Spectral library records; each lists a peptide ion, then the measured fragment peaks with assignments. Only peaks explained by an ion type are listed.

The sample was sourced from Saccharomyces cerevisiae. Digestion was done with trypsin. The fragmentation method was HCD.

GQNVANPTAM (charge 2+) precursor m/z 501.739
mz 101.071 intensity 71 [imm Q]; mz 104.053 intensity 368 [imm M]; mz 143.118 intensity 123 [internal VA-CO];
mz 145.098 intensity 141 [internal TA-CO]; mz 150.059 intensity 999 [y1]; mz 158.093 intensity 59 [a2];
mz 169.061 intensity 410 [b2-NH3]; mz 171.114 intensity 329 [internal VA]; mz 173.092 intensity 240 [internal TA];
mz 181.098 intensity 283 [internal PT-H2O]; mz 186.088 intensity 757 [b2]; mz 186.123 intensity 217 [internal NV-CO];
mz 199.109 intensity 246 [internal PT]; mz 212.104 intensity 126 [internal NP]; mz 214.119 intensity 215 [internal NV];
mz 221.096 intensity 467 [y2]; mz 252.136 intensity 105 [internal PTA-H2O]; mz 270.146 intensity 86 [internal PTA];
mz 283.105 intensity 143 [b3-NH3]; mz 285.156 intensity 156 [internal NVA]; mz 300.131 intensity 346 [b3];
mz 322.145 intensity 82 [y3]; mz 371.206 intensity 87 [a4]; mz 384.188 intensity 71 [internal ANPT];
mz 399.200 intensity 275 [b4]; mz 401.187 intensity 65 [y4-H2O]; mz 419.197 intensity 431 [y4];
mz 453.212 intensity 86 [b5-NH3]; mz 470.236 intensity 113 [b5]; mz 567.255 intensity 134 [b6-NH3];
mz 584.282 intensity 117 [b6]
Conf.: almost certain

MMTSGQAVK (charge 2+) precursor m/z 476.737
mz 101.072 intensity 178 [imm Q]; mz 104.053 intensity 941 [imm M]; mz 129.103 intensity 894 [y1-H2O];
mz 130.087 intensity 644 [y1-NH3]; mz 147.113 intensity 999 [y1]; mz 235.094 intensity 658 [a2];
mz 246.184 intensity 105 [y2]; mz 257.127 intensity 101 [internal GQA]; mz 263.089 intensity 191 [b2];
mz 317.219 intensity 120 [y3]; mz 428.255 intensity 195 [y4-NH3]; mz 502.300 intensity 125 [y5];
mz 589.333 intensity 279 [y6]; mz 690.382 intensity 934 [y7]; mz 803.410 intensity 198 [y8-H2O];
mz 821.418 intensity 313 [y8]
Conf.: almost certain

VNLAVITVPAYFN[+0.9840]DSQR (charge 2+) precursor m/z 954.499
mz 120.082 intensity 70 [imm F]; mz 136.076 intensity 325 [imm Y]; mz 141.103 intensity 120 [internal PA-CO];
mz 169.098 intensity 128 [internal PA]; mz 175.120 intensity 104 [y1]; mz 214.120 intensity 251 [b2];
mz 228.135 intensity 89 [internal NL]; mz 299.172 intensity 161 [internal NLA]; mz 327.206 intensity 202 [b3];
mz 381.210 intensity 49 [b4-NH3]; mz 390.210 intensity 146 [y3]; mz 398.241 intensity 380 [b4];
mz 469.317 intensity 61 [a5]; mz 480.284 intensity 70 [b5-NH3]; mz 497.311 intensity 111 [b5];
mz 505.239 intensity 339 [y4]; mz 620.265 intensity 104 [y5]; mz 1098.492 intensity 999 [y9];
mz 1197.566 intensity 104 [y10]; mz 1298.617 intensity 310 [y11]; mz 1411.694 intensity 237 [y12];
mz 1510.768 intensity 62 [y13]; mz 1511.784 intensity 75 [y13 M+1]
Conf.: almost certain

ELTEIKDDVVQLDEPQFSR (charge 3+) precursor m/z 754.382
mz 101.071 intensity 393 [imm Q]; mz 102.056 intensity 132 [a1]; mz 120.081 intensity 340 [imm F];
mz 175.120 intensity 299 [y1]; mz 215.140 intensity 659 [a2]; mz 225.125 intensity 130 [b2-H2O];
mz 226.121 intensity 136 [internal PQ]; mz 228.135 intensity 126 [internal VQ]; mz 231.099 intensity 108 [internal TE];
mz 243.135 intensity 186 [b2]; mz 262.153 intensity 118 [y2]; mz 317.672 intensity 145 [y5²⁺];
mz 326.173 intensity 100 [b3-H2O]; mz 344.183 intensity 98 [b3]; mz 409.223 intensity 135 [y3];
mz 455.216 intensity 182 [b4-H2O]; mz 458.228 intensity 159 [internal KDDV]; mz 473.229 intensity 195 [b4];
mz 537.287 intensity 104 [y4]; mz 568.300 intensity 115 [b5-H2O]; mz 586.312 intensity 119 [b5];
mz 634.333 intensity 999 [y5]; mz 763.378 intensity 493 [y6]; mz 878.404 intensity 712 [y7];
mz 926.451 intensity 145 [b8-H2O]; mz 927.458 intensity 149 [b8-H2O M+1]; mz 944.466 intensity 165 [b8];
mz 945.466 intensity 166 [b8 M+1]; mz 991.488 intensity 437 [y8]; mz 992.492 intensity 514 [y8 M+1];
mz 1025.522 intensity 138 [b9-H2O]; mz 1026.506 intensity 173 [b9-NH3]; mz 1043.531 intensity 267 [b9];
mz 1044.531 intensity 272 [b9 M+1]; mz 1102.528 intensity 134 [y9-NH3]; mz 1103.526 intensity 160 [y9-NH3 M+1];
mz 1119.548 intensity 260 [y9]; mz 1142.600 intensity 121 [b10]; mz 1143.609 intensity 161 [b10 M+1]
Conf.: almost certain

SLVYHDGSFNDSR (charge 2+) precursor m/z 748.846
mz 110.072 intensity 577 [imm H]; mz 120.082 intensity 47 [imm F]; mz 136.076 intensity 157 [imm Y];
mz 173.129 intensity 514 [a2]; mz 175.120 intensity 103 [y1]; mz 201.124 intensity 879 [b2];
mz 245.128 intensity 38 [y2-NH3]; mz 253.095 intensity 143 [internal HD]; mz 262.152 intensity 970 [y2];
mz 273.136 intensity 99 [internal YH-CO]; mz 300.193 intensity 471 [b3]; mz 301.131 intensity 213 [internal YH];
mz 377.179 intensity 49 [y3]; mz 400.199 intensity 58 [internal VYH]; mz 416.159 intensity 140 [internal YHD];
mz 463.255 intensity 39 [b4]; mz 474.201 intensity 43 [y4-NH3]; mz 508.716 intensity 41 [y9-H2O²⁺];
mz 517.721 intensity 716 [y9²⁺]; mz 599.250 intensity 260 [y10²⁺]; mz 638.292 intensity 71 [y5];
mz 648.788 intensity 214 [y11²⁺]; mz 705.334 intensity 62 [y12²⁺]; mz 715.341 intensity 87 [b6];
mz 725.324 intensity 59 [y6]; mz 739.835 intensity 107 [parent-H2O²⁺]; mz 782.345 intensity 898 [y7];
mz 879.365 intensity 47 [y8-H2O]; mz 897.373 intensity 999 [y8]; mz 1017.415 intensity 40 [y9-NH3];
mz 1034.434 intensity 708 [y9]; mz 1120.518 intensity 51 [b10]; mz 1197.497 intensity 667 [y10];
mz 1235.550 intensity 112 [b11]; mz 1296.574 intensity 102 [y11]
Conf.: almost certain